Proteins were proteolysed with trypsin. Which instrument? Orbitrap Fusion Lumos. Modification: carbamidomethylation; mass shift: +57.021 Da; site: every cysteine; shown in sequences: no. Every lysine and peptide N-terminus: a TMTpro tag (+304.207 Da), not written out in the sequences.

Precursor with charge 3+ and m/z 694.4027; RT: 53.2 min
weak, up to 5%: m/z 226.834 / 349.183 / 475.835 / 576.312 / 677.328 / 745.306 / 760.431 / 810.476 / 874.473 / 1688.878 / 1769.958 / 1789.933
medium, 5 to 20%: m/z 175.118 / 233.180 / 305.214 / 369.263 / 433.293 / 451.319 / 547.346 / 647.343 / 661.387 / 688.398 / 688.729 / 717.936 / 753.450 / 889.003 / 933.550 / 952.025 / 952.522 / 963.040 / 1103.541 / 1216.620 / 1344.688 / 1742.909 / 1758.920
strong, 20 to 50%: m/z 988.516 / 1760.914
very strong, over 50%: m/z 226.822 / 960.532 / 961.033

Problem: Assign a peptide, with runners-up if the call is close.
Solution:
  KQLDNNLANISSR: very strong

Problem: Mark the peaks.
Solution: 175.118 -> y1, 305.214 -> whole tag, 349.183 -> y3, 369.263 -> b1++, 433.293 -> b2++, 547.346 -> b4++, 576.312 -> y5, 647.343 -> y6, 661.387 -> b6++, 688.398 -> p-H2O+++, 688.729 -> p-NH3+++, 717.936 -> b7++, 753.450 -> b8++, 760.431 -> y7, 810.476 -> b9++, 874.473 -> y8, 988.516 -> y9, 1103.541 -> y10, 1216.620 -> y11, 1344.688 -> y12

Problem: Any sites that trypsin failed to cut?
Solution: 1: after K1.

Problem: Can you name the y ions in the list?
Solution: y1, y3, y5, y6, y7, y8, y9, y10, y11 and y12.

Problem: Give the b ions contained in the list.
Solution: b1, b2, b4, b6, b7, b8 and b9.